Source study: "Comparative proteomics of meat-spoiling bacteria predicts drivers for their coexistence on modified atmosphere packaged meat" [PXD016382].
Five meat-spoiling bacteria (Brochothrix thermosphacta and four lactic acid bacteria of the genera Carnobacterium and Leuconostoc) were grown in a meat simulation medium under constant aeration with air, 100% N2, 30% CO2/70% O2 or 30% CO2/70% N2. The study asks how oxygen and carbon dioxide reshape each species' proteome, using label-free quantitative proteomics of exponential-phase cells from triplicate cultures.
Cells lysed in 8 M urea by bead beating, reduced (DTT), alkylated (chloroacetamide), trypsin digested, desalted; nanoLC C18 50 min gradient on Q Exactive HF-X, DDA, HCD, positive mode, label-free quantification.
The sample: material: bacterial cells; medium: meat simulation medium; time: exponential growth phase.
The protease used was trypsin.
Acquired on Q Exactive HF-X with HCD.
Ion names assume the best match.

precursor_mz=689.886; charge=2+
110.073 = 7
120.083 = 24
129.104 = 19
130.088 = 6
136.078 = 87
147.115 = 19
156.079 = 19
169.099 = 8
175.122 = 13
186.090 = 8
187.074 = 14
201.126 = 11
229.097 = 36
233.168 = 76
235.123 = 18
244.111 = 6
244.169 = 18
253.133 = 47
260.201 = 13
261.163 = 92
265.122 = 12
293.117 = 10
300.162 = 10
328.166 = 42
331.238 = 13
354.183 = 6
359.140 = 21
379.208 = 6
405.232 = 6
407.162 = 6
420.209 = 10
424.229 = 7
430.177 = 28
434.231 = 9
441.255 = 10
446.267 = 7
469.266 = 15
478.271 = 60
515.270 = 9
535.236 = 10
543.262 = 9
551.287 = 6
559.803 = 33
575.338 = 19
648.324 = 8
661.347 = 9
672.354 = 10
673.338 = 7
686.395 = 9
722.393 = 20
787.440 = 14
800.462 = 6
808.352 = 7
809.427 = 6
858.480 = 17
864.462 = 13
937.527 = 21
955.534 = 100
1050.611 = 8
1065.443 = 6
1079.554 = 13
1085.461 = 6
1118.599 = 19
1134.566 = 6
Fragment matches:
  147.115 y1+ +K
  260.201 y2+ +L
  686.395 y6+
  787.440 y7+ +T
  858.480 y8+ +A
  955.534 y9+ +P
  478.271 y9++
  1118.599 y10+ +Y
  559.803 y10++
  261.163 b2+ +FL
  424.229 b3+ +Y
  129.104 y1-H2O+
  130.088 y1-NH3+
  937.527 y9-H2O+
  469.266 y9-H2O++
  551.287 y10-NH3++
  233.168 a2+
  169.099 internal PA
  110.073 imm H
  120.083 imm F
  136.078 imm Y
Peptide: FLYPATTSHTLK (0.90)
Molecular formula: C65H99N15O18; Theoretical neutral mass: 1377.7293 Da; Explained intensity: 54%; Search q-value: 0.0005; Neutral mass: 1377.757 Da